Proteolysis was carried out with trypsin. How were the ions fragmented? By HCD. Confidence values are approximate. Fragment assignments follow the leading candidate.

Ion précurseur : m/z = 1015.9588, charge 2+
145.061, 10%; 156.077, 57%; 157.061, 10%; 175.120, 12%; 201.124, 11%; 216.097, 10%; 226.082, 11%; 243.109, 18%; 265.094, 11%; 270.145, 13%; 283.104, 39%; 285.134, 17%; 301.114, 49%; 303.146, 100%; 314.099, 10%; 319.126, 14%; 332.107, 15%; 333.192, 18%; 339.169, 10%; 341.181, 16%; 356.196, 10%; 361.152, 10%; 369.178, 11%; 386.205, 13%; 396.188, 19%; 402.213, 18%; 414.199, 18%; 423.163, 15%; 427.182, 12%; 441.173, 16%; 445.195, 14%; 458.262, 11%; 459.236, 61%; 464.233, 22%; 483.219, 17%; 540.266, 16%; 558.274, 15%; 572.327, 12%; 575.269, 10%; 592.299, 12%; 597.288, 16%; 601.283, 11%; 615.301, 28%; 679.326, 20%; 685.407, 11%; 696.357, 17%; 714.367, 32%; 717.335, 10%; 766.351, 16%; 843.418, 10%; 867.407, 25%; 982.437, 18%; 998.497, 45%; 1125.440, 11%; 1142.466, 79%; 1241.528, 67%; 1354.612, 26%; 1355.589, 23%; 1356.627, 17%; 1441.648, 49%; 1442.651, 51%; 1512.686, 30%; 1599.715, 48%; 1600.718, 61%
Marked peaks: y2 333.192; y3 464.233; y4 592.299; y5 679.326; y6 766.351; y7 867.407; y8 982.437; y9 1142.466; y10 1241.528; y11 1354.612; y12 1441.648; y13 1512.686; y14 1599.715; b2 145.061; b4 319.126; y4-NH3 575.269; y9-NH3 1125.440; b4-H2O 301.114; b5-H2O 414.199; y12 iso1 1442.651; y14 iso1 1600.718
Match: GSSSISASLVC(+57.02)DTSSQMWK [very likely, 90%]
Modifications: carbamidomethylation on C11 | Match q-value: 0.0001 | Neutral mass: 2029.903 Da | Residues whose order the peaks leave open: G1-S2, W18-K19